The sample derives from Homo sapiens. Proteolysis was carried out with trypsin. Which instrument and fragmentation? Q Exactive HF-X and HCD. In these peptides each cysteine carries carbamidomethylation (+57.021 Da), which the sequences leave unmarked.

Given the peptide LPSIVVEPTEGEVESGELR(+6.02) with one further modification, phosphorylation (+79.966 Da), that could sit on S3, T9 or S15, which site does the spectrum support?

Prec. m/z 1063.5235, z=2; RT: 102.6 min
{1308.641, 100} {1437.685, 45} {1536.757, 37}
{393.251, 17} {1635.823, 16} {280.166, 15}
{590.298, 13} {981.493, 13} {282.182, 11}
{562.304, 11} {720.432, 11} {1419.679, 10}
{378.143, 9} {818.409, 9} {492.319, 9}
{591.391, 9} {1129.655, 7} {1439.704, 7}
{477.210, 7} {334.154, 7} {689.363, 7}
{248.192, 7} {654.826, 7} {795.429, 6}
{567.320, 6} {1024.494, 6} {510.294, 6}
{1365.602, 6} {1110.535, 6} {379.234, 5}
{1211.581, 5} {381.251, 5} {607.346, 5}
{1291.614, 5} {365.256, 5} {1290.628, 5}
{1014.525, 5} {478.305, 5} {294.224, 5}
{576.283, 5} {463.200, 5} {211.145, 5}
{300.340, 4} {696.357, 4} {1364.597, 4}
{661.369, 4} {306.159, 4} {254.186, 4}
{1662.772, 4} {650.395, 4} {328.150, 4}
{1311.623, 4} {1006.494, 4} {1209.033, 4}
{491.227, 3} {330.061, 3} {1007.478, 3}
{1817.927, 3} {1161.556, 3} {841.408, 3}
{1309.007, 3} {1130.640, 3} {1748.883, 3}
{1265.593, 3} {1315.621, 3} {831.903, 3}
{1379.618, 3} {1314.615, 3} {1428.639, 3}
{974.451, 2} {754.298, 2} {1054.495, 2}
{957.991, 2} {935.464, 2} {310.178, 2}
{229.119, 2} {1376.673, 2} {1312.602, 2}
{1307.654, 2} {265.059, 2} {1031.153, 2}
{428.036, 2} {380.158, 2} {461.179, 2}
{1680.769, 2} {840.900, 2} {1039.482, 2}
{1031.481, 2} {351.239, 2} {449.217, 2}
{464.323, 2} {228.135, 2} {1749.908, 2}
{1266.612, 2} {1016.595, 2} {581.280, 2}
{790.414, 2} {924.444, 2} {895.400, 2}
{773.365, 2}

So it is S3: LPS(+79.97)IVVEPTEGEVESGELR(+6.02). The fragment evidence, y12 at 1308.641, y13 at 1437.685 and y14 at 1536.757, agrees with S3 but not with T9. Agreement with y12 at 1308.641, y13 at 1437.685 and y14 at 1536.757 is found for S3 but not for S15.

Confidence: high
Annotation:
294.224 → y2
567.320 → y5
696.357 → y6
795.429 → y7
981.493 → y9
1110.535 → y10
1211.581 → y11
1308.641 → y12
654.826 → y12++
1437.685 → y13
1536.757 → y14
1635.823 → y15
1748.883 → y16
211.145 → b2
378.143 → b3
491.227 → b4
590.298 → b5
689.363 → b6
818.409 → b7
1290.628 → y12-H2O
1291.614 → y12-NH3
1419.679 → y13-H2O
1817.927 → y17-H3PO4
957.991 → y18-H3PO4++
280.166 → b3-H3PO4
393.251 → b4-H3PO4
492.319 → b5-H3PO4
591.391 → b6-H3PO4
720.432 → b7-H3PO4
562.304 → a5
661.369 → a6
790.414 → a7
1014.525 → precursor-H3PO4++
229.119 → VE internal
265.059 → PS(+79.97) internal
328.150 → EPT internal
380.158 → S(+79.97)IV internal
477.210 → PS(+79.97)IV internal
576.283 → PS(+79.97)IVV internal